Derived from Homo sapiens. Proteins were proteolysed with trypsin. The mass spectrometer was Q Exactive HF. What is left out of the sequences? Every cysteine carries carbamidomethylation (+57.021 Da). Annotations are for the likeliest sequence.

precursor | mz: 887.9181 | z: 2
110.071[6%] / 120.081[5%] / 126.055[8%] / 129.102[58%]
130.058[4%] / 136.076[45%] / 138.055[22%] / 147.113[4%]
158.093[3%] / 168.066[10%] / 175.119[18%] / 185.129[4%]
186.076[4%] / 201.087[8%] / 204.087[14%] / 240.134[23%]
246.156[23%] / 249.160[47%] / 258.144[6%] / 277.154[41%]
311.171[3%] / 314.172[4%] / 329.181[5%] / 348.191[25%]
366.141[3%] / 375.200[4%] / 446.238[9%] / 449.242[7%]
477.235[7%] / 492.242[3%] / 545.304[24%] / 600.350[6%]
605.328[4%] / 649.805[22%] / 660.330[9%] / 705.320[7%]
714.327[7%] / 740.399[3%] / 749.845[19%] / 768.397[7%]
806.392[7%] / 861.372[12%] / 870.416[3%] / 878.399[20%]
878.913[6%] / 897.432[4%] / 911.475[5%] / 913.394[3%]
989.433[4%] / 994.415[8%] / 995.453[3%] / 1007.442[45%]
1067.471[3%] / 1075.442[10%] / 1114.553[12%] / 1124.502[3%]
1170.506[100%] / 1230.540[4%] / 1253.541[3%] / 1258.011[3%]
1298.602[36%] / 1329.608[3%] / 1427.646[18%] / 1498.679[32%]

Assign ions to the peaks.
175.12 y1; 246.16 y2; 375.20 y3; 446.24 y4; 545.30 y5; 660.33 y6; 878.40 y7; 1007.44 y8; 1170.51 y9; 1298.60 y10; 649.81 y10^2; 1427.65 y11; 714.33 y11^2; 1498.68 y12; 749.85 y12^2; 806.39 y13^2; 277.15 b2; 348.19 b3; 477.24 b4; 605.33 b5; 768.40 b6; 897.43 b7; 1230.54 b9; 1329.61 b10; 158.09 y1-NH3; 861.37 y7-NH3; 989.43 y8-H2O; 705.32 y11-H2O^2; 249.16 a2; 449.24 a4; 740.40 a6; 878.91 precursor-H2O^2; 185.13 int. LA; 201.09 int. AE; 240.13 int. EK-H2O; 258.14 int. EK; 311.17 int. AEK-H2O; 314.17 int. LAE; 329.18 int. AEK; 492.24 int. AEKY; 136.08 imm(Y)

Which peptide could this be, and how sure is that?
YLAEKYEW[Dioxidation]DVAEAR - 90%

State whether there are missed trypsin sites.
Missed cleavage count: 1; located after K5.

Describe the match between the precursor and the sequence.
Calc. m/z 887.9178, error +0.4 ppm.

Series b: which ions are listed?
b2, b3, b4, b5, b6, b7, b9 and b10.

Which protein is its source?
Elongation factor 2 (EEF2, P13639), residues 634 to 647.